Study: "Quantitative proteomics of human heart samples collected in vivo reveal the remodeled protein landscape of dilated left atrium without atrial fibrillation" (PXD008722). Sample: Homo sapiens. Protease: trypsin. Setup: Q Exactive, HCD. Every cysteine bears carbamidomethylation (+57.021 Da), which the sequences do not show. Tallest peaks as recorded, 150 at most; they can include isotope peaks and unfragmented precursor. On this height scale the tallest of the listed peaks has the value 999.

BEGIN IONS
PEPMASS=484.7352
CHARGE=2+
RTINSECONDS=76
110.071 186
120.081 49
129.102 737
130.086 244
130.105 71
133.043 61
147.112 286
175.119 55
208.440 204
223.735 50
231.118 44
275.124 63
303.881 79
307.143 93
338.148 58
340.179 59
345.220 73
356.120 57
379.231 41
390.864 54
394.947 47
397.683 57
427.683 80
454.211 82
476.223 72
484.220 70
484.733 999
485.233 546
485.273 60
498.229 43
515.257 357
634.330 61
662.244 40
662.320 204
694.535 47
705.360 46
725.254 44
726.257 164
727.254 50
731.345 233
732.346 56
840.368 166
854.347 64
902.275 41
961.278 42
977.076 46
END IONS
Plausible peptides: {"KRDDFCK": "98%"}
Precursor mass error: +1.3 ppm
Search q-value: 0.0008
Measured neutral mass: 967.456 Da
Residues the ladder does not order: R2-D4
Identified fragments: 484.733 p 2+, 129.102 y1-H2O, 485.233 p 2+ 13C, 515.257 b4, 147.112 y1, 130.086 y1-NH3, 662.320 b5, 840.368 y6, 307.143 y2, 454.211 y3, 476.223 p-NH3 2+, 130.105 y1-H2O 13C, 133.043 imm C(cam), 634.330 a5, 120.081 imm F, 498.229 b4-NH3